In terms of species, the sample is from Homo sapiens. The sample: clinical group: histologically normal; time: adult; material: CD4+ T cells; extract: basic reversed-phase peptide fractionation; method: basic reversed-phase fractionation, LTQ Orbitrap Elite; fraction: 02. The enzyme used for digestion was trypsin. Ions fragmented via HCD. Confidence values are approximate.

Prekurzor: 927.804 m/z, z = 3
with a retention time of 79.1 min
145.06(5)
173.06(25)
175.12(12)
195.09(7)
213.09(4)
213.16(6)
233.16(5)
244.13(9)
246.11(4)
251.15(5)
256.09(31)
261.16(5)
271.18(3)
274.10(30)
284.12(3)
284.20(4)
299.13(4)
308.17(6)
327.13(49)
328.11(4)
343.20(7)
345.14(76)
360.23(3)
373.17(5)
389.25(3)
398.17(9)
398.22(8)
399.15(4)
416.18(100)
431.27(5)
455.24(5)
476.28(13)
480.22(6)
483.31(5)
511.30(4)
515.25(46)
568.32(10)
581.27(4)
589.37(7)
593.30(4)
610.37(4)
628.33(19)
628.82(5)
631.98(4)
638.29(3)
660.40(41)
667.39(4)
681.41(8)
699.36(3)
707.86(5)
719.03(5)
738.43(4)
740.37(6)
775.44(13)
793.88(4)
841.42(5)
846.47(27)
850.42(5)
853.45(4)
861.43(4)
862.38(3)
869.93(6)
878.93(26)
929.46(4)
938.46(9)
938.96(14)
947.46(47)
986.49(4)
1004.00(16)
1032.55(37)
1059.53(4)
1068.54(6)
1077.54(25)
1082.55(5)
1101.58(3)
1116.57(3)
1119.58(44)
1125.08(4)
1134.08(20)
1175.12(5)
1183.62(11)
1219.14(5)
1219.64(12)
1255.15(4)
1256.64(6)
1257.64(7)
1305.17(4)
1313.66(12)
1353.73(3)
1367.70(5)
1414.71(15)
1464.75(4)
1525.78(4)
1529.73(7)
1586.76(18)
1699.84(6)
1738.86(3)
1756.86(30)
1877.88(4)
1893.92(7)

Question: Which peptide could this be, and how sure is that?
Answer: (carb)-ETAAVIFLHGLGDTGHSWADALSTIR (0.99)

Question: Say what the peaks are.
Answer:
m/z 145.06: a1
m/z 173.06: b1
m/z 175.12: y1
m/z 195.09: internal-HG
m/z 213.16: internal-VI
m/z 233.16: internal-IF-CO
m/z 244.13: internal-TAA
m/z 246.11: a2
m/z 251.15: internal-LH
m/z 256.09: b2-H2O
m/z 261.16: internal-IF
m/z 271.18: y2-NH3
m/z 274.10: b2
m/z 284.20: internal-AVI
m/z 308.17: internal-LHG
m/z 327.13: b3-H2O
m/z 343.20: internal-TAAV
m/z 345.14: b3
m/z 360.23: internal-VIF
m/z 389.25: y3
m/z 398.17: b4-H2O
m/z 398.22: internal-FLH
m/z 416.18: b4
m/z 431.27: internal-AVIF
m/z 455.24: internal-FLHG
m/z 476.28: y4
m/z 511.30: internal-IFLH
m/z 515.25: b5
m/z 589.37: y5
m/z 628.33: b6
m/z 628.82: y11 2+
m/z 660.40: y6
m/z 707.86: y13 2+
m/z 793.88: y15 2+
m/z 841.42: y16-H2O 2+
m/z 846.47: y8
m/z 850.42: y16 2+
m/z 869.93: y17-H2O 2+
m/z 878.93: y17 2+
m/z 938.46: y18-H2O 2+
m/z 938.96: y18-H2O 2+ isotope
m/z 947.46: y18 2+
m/z 1032.55: y9
m/z 1068.54: y20-H2O 2+
m/z 1077.54: y20 2+
m/z 1101.58: y10-H2O
m/z 1119.58: y10
m/z 1125.08: y21-H2O 2+
m/z 1134.08: y21 2+
m/z 1183.62: y22 2+
m/z 1219.14: y23 2+
m/z 1219.64: y23 2+ isotope
m/z 1256.64: y11
m/z 1257.64: y11 isotope
m/z 1305.17: y25 2+
m/z 1313.66: y12
m/z 1367.70: b13
m/z 1414.71: y13
m/z 1525.78: b15
m/z 1529.73: y14
m/z 1586.76: y15
m/z 1699.84: y16
m/z 1738.86: y17-H2O
m/z 1756.86: y17
m/z 1893.92: y18

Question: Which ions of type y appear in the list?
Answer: y1, y3, y4, y5, y6, y8, y9, y10, y11, y12, y13, y14, y15, y16, y17, y18, y20, y21, y22, y23 and y25.

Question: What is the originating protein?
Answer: Acyl-protein thioesterase 2 (LYPLA2, O95372), residues 23 to 48.

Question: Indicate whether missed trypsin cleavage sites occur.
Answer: No site was missed.